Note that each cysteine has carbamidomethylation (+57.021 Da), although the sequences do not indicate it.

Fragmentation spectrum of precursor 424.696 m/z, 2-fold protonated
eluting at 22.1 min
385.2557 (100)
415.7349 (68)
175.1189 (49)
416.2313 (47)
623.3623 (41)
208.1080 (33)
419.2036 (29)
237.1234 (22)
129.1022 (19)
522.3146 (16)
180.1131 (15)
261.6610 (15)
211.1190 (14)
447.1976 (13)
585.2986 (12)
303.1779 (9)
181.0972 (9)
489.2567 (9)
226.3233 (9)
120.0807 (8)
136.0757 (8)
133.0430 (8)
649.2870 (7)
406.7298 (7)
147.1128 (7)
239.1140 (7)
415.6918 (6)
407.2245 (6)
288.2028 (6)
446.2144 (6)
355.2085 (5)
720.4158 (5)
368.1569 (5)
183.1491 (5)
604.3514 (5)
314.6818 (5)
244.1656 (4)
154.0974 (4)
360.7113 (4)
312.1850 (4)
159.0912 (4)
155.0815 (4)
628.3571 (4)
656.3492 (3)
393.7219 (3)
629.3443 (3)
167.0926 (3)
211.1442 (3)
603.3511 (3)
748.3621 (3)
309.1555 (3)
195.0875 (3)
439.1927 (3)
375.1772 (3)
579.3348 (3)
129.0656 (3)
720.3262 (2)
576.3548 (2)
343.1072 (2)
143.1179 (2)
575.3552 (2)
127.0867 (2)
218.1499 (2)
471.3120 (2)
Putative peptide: QACWGAR, probability 0.90
Modified residues: only the fixed ones
Molecular formula: C35H53N13O10S
Share of listed intensity explained: 14%
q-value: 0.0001
Neutral mass: 847.377 Da
Order not fixed by the main ion series: G5-A6
Fragment assignments:
175.1189,y1 +R
303.1779,y3 +GA
489.2567,y4 +W
649.2870,y5 +C
720.3262,y6 +A
343.1072,b3-NH3
415.6918,parent-H2O^2+
133.0430,immonium C(cam)
159.0912,immonium W

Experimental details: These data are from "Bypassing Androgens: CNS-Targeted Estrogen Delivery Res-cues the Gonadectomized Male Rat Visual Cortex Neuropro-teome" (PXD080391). The biological material was derived from Rattus norvegicus. Sample details: strain: Brown Norway; material: visual cortex. enzyme=trypsin. The spectra were recorded on Orbitrap Exploris 480.